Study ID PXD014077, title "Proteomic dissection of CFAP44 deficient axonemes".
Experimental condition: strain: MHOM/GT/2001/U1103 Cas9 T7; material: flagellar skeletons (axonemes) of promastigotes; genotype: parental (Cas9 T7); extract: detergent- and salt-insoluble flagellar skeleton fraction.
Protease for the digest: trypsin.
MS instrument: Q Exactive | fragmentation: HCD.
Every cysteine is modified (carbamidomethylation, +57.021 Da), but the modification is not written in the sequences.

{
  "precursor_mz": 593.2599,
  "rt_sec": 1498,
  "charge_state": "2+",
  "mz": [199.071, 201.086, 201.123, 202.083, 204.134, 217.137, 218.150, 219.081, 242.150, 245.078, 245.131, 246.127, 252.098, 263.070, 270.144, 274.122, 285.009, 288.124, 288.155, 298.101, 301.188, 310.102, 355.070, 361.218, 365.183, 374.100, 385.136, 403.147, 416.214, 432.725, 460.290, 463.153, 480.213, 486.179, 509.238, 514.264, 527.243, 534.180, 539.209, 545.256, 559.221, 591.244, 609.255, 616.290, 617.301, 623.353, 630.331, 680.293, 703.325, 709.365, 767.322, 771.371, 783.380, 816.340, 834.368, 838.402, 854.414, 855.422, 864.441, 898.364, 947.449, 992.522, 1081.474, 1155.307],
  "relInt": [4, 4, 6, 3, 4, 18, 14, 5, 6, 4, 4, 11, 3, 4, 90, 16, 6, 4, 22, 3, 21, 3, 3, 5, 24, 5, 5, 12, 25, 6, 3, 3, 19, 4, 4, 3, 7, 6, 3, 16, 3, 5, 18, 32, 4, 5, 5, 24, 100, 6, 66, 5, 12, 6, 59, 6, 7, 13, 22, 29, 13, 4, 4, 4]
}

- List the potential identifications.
  1. SSLMSAEDM[+15.9949]AK, high, 99%

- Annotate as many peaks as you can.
  201.123 = y2-NH3+; 218.150 = y2+; 270.144 = b3-H2O+; 288.155 = b3+; 301.188 = y3-CH4SO+; 365.183 = y3+; 403.147 = int(SAED); 416.214 = y4-CH4SO+; 463.153 = int(AEDM[+15.9949]); 480.213 = y4+; 545.256 = y5-CH4SO+; 591.244 = y5-H2O+; 609.255 = y5+; 616.290 = y6-CH4SO+; 680.293 = y6+; 703.325 = y7-CH4SO+; 767.322 = y7+; 834.368 = y8-CH4SO+; 898.364 = y8+; 947.449 = y9-CH4SO+

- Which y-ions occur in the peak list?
  y2, y3, y4, y5, y6, y7 and y8.

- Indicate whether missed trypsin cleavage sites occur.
  Count: 0.

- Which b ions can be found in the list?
  b3.

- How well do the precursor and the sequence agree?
  We calculate m/z 593.2599, so the error is -0.1 ppm.